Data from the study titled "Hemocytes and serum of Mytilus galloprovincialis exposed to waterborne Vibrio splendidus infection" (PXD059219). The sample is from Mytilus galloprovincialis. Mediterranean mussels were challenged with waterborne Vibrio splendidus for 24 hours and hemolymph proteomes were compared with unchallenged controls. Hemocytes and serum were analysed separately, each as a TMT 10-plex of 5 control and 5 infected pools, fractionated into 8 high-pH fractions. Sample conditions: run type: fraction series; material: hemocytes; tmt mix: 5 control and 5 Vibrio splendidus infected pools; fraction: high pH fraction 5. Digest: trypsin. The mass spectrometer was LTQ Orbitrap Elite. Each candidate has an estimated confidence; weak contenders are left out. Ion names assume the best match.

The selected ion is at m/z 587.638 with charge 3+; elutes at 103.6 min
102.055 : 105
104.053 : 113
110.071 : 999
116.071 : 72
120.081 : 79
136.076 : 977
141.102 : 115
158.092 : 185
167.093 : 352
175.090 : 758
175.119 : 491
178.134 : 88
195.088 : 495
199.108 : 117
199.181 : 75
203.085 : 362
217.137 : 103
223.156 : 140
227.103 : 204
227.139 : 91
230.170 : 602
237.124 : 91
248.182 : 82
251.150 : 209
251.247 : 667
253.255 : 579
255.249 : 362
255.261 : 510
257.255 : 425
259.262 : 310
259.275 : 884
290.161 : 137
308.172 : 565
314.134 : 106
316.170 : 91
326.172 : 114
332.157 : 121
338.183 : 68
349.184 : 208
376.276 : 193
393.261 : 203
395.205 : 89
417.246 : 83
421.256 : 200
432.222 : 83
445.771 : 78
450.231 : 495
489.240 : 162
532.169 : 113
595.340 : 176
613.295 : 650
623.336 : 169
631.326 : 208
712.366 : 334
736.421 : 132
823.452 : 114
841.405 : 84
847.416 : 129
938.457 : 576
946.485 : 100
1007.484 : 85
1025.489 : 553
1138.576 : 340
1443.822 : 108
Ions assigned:
110.07: imm. H
136.08: imm. Y
175.09: a2
613.30: y5
938.46: y8
308.17: int(LGH)
1025.49: y9
450.23: y4
195.09: int(GH)
175.12: y1
203.09: b2
167.09: int(GH-28)
1138.58: y10
712.37: y6
251.15: int(HL)
349.18: y3
227.10: int(PE)
421.26: int(LLGH)
158.09: y1-17
595.34: a6
623.34: b6
223.16: int(HL-28)
736.42: b7
332.16: y3-17
199.11: int(PE-28)
326.17: int(PEV)
823.45: b8
104.05: imm. M
314.13: int(SPE)
102.06: imm. E
316.17: b3
395.21: int(GHLS)
1007.48: y9-18
841.41: y7
432.22: y4-18
338.18: int(HLS)
Proposed peptides:
1. AMLLGHLSPEVYTSSR, 99%
PTMs: none
Calculated mass: 1759.8927 Da
Matched intensity: 62%
Bonds covered: 11 of 15
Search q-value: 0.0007
Source protein: Transforming growth factor-beta-induced protein (MGAL_10B071309, A0A8B6C1U1)
Residues: 266-281
Protein's organism: Mytilus galloprovincialis
Observed mass: 1759.892 Da
Stretches of unproven order: A1-M2, L4-H6